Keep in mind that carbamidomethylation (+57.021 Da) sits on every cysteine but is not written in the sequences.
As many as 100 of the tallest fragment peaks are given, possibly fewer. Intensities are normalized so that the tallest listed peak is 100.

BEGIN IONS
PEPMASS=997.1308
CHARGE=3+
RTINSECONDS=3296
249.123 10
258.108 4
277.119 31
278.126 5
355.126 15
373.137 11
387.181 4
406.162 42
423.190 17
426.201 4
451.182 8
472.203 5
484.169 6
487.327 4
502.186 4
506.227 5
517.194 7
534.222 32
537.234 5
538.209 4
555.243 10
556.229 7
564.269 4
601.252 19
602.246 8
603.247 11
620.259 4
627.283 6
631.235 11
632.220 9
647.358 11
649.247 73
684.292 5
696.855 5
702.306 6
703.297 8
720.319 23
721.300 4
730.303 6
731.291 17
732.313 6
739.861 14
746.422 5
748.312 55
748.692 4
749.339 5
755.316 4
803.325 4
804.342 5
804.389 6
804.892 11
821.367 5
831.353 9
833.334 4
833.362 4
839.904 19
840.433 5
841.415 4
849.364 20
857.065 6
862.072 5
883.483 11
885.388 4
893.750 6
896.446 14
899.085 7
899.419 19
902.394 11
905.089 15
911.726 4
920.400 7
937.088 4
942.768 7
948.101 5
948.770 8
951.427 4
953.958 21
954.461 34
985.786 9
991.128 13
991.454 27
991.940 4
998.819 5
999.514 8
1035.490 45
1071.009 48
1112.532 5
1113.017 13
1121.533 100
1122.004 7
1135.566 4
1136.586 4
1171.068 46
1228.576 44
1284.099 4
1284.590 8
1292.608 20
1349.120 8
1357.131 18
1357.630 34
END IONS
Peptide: FEEQDVTAYDLAESQQHDHVCQVLK
Match confidence: 0.99
Next best: none
Modifications: only the fixed ones; Molecular formula: C128H193N35O46S; Monoisotopic mass: 2988.3560 Da; Mass error: +4.9 ppm; Bonds covered: 18 of 24; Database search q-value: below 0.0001; Order not shown by the fragments: S14-Q16, H17-D18, Q22-K25
Peak assignments: y19++ 1121.533, b5+ 649.247, b6+ 748.312, y18++ 1071.009, y20++ 1171.068, y17++ 1035.490, y21++ 1228.576, b3+ 406.162, y16++ iso1 954.461, y23++ iso1 1357.630, b4+ 534.222, b2+ 277.119, precursor-NH3+++ 991.454, a6+ 720.319, y16++ 953.958, y22++ 1292.608, b7+ 849.364, y14++ 839.904, y23++ 1357.131, b6-NH3+ 731.291, internal EQD-H2O 355.126, y23+++ 905.089, y12++ 739.861, y15++ 896.446, precursor-H2O+++ 991.128, y19-NH3++ 1113.017, y13++ iso1 804.892, b5-H2O+ 631.235, y5+ 647.358, internal EQD 373.137, y7+ 883.483, b8-H2O+ 902.394, a2+ 249.123, b5-NH3+ 632.220, b7-H2O+ 831.353, internal TAYD 451.182, b4-NH3+ 517.194, b8+ 920.400, y13++ 804.389, b6-H2O+ 730.303, y19-H2O++ 1112.532, a4+ 506.227, a7+ 821.367, y22+++ 862.072, y24+++ 948.101, y6+ 746.422, internal EQDV 472.203, y4+ 487.327, internal EQ 258.108, y22-NH3++ 1284.099, y9+ 1135.566

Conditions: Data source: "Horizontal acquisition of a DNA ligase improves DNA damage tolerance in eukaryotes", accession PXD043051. The biological material was derived from Adineta vaga. Sample details: material: whole animal soluble protein extract. Digestion was done with trypsin. MS used: timsTOF Pro.